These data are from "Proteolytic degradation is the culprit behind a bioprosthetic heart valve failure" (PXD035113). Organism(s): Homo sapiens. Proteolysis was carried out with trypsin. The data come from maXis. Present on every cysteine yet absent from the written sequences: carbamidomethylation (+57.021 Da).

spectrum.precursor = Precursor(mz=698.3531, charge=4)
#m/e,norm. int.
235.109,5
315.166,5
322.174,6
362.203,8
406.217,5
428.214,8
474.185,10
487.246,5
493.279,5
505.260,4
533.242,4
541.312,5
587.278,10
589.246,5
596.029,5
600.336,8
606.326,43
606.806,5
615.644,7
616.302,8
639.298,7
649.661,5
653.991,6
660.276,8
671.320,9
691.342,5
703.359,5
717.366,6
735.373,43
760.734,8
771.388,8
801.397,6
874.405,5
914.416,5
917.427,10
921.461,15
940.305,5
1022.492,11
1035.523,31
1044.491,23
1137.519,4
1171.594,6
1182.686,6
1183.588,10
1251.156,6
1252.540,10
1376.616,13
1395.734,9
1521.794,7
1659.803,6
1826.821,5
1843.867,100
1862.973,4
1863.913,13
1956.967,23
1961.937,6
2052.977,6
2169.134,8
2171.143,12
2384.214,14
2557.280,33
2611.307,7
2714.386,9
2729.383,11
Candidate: YAATSQVLLPSKD(me)VMQGTDEHVVCK
Estimated probability: 0.20
Not ruled out: YAATSQVLLPSK(me)DVMQGTDEHVVCK (0.15)
Same sequence; the site is what is uncertain.
Measured neutral mass: 2789.383 Da
Annotation (best match):
ion	m/z
y3 +VCK	406.217
y6 +EHV	771.388
y9 +GTD	1044.491
y14	1659.803
y16 +PS	1843.867
y17 +L	1956.967
y18++ +L	1035.523
y19 +V	2169.134
y21 +SQ	2384.214
b2 +YA	235.109
y16-NH3	1826.821
y18-NH3	2052.977
y21-H2O++	1183.588
b7-H2O	703.359
SQV internal	315.166